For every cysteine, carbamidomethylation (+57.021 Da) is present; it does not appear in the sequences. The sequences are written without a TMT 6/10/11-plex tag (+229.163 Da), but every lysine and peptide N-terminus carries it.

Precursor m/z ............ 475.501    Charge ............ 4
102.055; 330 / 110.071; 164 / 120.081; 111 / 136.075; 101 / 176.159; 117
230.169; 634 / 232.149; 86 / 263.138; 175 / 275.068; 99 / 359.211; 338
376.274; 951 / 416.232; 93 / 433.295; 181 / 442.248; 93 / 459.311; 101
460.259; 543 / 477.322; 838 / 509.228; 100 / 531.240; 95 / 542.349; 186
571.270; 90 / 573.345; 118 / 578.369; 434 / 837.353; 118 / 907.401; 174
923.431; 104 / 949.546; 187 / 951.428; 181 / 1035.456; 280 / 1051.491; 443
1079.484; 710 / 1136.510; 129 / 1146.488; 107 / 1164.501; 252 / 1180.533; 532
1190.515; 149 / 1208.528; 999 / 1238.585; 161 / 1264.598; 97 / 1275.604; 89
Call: ETLPNEQELTTK with a calcium ion in place of two protons (+37.947 Da) (unlocalised)
Confidence: 0.90
Neutral mass: 1897.975 Da
Marked peaks:
mz,ion
102.06,imm(E)
230.17,whole tag
359.21,b1
376.27,y1
442.25,b2-H2O
459.31,y2-H2O
460.26,b2
477.32,y2
573.35,b3
578.37,y3
923.43,a6
951.43,b6
1051.49,a7
1079.48,b7
1180.53,a8
1190.52,b8-H2O
1208.53,b8

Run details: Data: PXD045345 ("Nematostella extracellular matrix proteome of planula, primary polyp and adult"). Sample: Nematostella vectensis. Sample details: material: decellularized mesoglea (extracellular matrix). Digestion enzyme: trypsin. The measurements were made on Q Exactive.